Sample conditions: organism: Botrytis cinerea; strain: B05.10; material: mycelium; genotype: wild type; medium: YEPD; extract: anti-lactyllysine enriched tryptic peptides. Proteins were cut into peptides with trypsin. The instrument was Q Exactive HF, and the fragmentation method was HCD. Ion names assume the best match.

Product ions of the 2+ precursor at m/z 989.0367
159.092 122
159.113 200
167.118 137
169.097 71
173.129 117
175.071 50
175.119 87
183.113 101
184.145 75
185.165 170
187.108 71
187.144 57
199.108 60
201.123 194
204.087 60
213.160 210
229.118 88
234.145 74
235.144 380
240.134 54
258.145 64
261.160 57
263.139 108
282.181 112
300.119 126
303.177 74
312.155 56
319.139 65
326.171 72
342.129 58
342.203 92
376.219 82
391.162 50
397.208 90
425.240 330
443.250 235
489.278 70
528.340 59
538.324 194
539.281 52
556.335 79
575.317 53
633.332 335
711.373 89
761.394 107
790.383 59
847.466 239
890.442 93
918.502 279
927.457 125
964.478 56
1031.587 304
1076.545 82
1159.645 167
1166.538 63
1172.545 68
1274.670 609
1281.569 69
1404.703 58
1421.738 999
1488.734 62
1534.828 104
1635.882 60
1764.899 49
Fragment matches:
* 175.12 = y1+
* 185.17 = a2+
* 201.12 = int VE-CO
* 213.16 = b2+
* 229.12 = int VE
* 261.16 = int IF
* 342.20 = b3+
* 391.16 = int FDQ
* 425.24 = b4-H2O+
* 443.25 = b4+
* 489.28 = y4+
* 528.34 = a5+
* 538.32 = b5-H2O+
* 556.34 = b5+
* 633.33 = y6+
* 711.37 = y12++
* 847.47 = y7+
* 918.50 = y8+
* 1031.59 = y9+
* 1159.65 = y10+
* 1274.67 = y11+
* 1404.70 = y12-NH3+
* 1421.74 = y12+
* 1534.83 = y13+
* 1635.88 = y14+
* 1764.90 = y15+
Peptide matches:
  LVETIFDQLAK(+86.04)GSTNVR, strong, 90%
Mods: hydroxyisobutyrylation on K11; Elemental formula: C87H145N23O29; Theoretical neutral mass: 1976.0579 Da; Matched intensity: 60%; Measured neutral mass: 1976.059 Da; Order not shown by the fragments: L1-V2, G12-S13, T14-V16